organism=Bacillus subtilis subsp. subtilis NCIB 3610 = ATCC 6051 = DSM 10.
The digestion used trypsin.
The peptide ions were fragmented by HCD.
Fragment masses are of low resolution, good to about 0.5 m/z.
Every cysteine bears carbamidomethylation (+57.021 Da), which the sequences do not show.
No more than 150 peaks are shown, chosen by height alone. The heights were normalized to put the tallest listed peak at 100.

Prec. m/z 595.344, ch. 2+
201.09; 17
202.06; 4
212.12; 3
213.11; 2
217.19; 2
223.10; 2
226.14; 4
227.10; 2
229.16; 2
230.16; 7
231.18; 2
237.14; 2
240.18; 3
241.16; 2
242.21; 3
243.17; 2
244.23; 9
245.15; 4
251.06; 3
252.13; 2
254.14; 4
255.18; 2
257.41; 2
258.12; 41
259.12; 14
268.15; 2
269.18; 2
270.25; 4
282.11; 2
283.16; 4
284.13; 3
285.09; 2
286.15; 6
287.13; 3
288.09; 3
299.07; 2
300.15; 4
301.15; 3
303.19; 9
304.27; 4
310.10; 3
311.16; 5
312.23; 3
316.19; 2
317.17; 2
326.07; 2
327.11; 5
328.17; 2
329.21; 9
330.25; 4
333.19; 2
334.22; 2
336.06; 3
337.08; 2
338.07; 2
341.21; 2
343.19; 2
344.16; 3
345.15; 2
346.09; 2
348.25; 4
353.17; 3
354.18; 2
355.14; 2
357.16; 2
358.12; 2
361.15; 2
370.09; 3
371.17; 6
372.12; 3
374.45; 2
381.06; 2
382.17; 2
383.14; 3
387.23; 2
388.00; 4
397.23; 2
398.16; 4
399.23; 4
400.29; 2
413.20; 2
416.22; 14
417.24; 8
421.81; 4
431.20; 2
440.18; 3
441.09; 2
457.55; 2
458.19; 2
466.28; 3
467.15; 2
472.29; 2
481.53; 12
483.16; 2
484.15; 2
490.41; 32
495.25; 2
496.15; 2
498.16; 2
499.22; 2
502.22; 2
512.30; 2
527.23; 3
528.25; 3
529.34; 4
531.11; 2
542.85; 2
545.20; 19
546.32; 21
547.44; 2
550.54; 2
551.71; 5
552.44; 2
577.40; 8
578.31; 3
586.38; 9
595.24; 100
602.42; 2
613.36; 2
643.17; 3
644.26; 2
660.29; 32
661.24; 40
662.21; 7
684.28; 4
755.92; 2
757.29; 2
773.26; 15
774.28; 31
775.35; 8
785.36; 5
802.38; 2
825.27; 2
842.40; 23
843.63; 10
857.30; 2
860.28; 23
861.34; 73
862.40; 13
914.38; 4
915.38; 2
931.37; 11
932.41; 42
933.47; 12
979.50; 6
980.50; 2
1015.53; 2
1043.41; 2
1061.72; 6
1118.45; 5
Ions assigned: 240.18 is b2-H2O | 258.12 is b2 | 311.16 is b3-H2O | 329.21 is b3 | 586.38 is prec-H2O^2+ | 861.34 is y8 | 862.40 is y8 isotope | 932.41 is y9 | 933.47 is y9 isotope
Shortlist:
* KEAITVSNVTK (confidence 0.35)